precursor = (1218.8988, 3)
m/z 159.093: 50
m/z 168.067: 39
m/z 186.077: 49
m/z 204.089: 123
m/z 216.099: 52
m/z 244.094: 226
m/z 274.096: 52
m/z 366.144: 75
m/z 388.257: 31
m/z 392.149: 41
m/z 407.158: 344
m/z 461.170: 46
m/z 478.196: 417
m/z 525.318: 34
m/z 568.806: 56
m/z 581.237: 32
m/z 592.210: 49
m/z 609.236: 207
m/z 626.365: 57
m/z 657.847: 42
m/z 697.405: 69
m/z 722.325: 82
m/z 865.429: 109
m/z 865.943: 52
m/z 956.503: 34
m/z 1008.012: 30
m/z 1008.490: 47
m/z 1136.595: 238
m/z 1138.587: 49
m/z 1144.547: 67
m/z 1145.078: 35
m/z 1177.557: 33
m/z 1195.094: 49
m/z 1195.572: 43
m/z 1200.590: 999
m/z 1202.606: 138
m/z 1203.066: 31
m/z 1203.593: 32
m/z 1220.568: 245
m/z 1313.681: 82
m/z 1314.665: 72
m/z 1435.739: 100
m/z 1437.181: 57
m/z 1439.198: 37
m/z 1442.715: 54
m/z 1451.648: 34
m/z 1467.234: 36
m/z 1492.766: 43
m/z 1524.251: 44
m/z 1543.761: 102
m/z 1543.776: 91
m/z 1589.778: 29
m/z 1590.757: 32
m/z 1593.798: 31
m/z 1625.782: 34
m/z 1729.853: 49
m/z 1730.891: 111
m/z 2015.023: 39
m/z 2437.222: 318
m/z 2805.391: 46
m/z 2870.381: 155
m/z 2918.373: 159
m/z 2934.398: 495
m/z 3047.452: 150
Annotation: 388.257 -> y_3, 525.318 -> y_4, 626.365 -> y_5, 697.405 -> y_6, 956.503 -> y_8, 1200.590 -> y_10, 1313.681 -> y_11, 1442.715 -> y_12, 1543.761 -> y_13, 1729.853 -> y_14, 865.429 -> y_14++, 244.094 -> b_2, 407.158 -> b_3, 478.196 -> b_4, 609.236 -> b_5, 722.325 -> b_6, 1136.595 -> y_10-CH4SO, 461.170 -> b_4-NH3, 592.210 -> b_5-NH3, 216.099 -> a_2, 159.093 -> immonium W
Proposed sequence: NEYAMIGNNM[Oxidation]ITC[Carbamidomethyl]INGIWTELPM[Oxidation]C[Carbamidomethyl]VATHQLK 0.99
Mods: oxidation on M10, carbamidomethylation on C13, oxidation on M23 and carbamidomethylation on C24
Elemental formula: C156H248N42O49S5
Source protein: Complement factor H-related protein 5 (CFHR5, Q9BXR6)
Position in protein: 299-329

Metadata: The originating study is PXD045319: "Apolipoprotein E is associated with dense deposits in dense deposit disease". Sample source (organism): Homo sapiens. Experimental condition: material: laser-microdissected glomeruli (FFPE kidney biopsy); clinical group: C3 glomerulonephritis. Proteolysis was carried out with trypsin.